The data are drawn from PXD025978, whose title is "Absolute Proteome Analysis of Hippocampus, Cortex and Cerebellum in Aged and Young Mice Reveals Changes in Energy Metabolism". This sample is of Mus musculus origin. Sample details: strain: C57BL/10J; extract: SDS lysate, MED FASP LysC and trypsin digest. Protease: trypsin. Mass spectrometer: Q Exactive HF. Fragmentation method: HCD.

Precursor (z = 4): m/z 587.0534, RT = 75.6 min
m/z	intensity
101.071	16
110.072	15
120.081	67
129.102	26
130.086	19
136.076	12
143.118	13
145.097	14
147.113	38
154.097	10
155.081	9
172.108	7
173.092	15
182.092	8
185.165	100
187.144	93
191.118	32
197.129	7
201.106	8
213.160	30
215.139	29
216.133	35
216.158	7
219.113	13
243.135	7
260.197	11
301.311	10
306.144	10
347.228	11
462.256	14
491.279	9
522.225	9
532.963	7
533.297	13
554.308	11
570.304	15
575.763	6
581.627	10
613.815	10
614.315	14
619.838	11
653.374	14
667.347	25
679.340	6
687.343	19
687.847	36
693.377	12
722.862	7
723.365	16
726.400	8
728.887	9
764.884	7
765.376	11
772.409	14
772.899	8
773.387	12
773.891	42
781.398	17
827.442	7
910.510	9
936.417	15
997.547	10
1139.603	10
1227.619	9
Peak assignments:
101.071 imm Q
110.072 imm H
129.102 y1-H2O
130.086 y1-NH3
136.076 imm Y
147.113 y1
187.144 a2
197.129 b2-H2O
215.139 b2
491.279 y10++
554.308 y5
653.374 y6
726.400 b6-H2O
910.510 y9
Leading candidate: TILEMRYGADVDAGSIVHAAQK [very likely, 90%]
Modified residues: none; Chemical formula: C101H165N29O33S; Monoisotopic mass: 2344.1845 Da; Share of listed intensity explained: 27%; From protein: Protein phosphatase 1 regulatory subunit 29 (Elfn2, Q68FM6); Taxon: Mus musculus; Measured neutral mass: 2344.184 Da; Order taken from the database: T1-I2, L3-D12, G14-I16, H18-Q21